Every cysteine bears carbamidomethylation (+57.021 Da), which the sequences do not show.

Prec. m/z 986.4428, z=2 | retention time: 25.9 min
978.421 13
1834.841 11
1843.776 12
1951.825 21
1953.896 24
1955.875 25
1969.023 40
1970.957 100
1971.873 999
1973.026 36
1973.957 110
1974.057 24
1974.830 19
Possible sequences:
#1 HGEVCPANWEEGKEAMK | 0.60
Observed mass: 1970.871 Da
Peak identities:
mz,ion
1834.84,y16
1971.87,precursor

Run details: Origin (species): Chryseobacterium nematophagum. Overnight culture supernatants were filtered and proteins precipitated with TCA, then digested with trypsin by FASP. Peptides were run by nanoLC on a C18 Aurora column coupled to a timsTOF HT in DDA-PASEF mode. Conditions of this sample: material: culture supernatant (secreted proteins); time: overnight culture; extract: TCA precipitation. Digestion: trypsin. The mass spectrometer was timsTOF HT.